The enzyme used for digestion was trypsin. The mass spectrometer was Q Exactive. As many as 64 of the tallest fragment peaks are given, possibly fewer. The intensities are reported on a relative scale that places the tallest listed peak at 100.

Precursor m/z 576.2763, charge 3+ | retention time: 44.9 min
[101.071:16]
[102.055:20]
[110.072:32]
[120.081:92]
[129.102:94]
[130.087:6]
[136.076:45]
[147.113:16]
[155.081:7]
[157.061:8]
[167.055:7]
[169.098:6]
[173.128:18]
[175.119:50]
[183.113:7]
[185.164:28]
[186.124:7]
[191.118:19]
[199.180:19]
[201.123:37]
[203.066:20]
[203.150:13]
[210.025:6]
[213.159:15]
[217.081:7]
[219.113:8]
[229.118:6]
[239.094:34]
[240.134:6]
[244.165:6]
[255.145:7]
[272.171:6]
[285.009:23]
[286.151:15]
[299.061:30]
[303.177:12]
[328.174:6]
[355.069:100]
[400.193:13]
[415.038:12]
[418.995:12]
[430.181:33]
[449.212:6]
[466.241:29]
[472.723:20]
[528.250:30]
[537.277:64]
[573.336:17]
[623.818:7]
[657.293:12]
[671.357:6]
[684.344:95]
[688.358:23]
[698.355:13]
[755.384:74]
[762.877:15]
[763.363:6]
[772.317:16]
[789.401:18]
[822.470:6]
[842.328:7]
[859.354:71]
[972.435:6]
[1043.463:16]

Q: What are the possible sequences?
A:
1) SN(deam)EQRQDIAFAYQR, 98%

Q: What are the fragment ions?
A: immonium Q (101.07), immonium E (102.06), immonium F (120.08), immonium Y (136.08), y1 (175.12), internal-AF-CO (191.12), internal-DI-CO (201.12), b2 (203.07), internal-AF (219.11), internal-DI (229.12), y2-NH3 (286.15), y2 (303.18), internal-RQD (400.19), b7(2+) (430.18), y3-NH3 (449.21), y3 (466.24), internal-QRQD (528.25), y4 (537.28), y5 (684.34), y11(2+) (698.36), y6 (755.38), y12(2+) (762.88), b7-NH3 (842.33), b7 (859.35), b8 (972.44)

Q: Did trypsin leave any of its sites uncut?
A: 1, namely after R5.

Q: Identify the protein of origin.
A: Annexin A2 (ANXA2, P19620), residues 64 to 77; the same sequence is also encoded elsewhere (other genes: 1).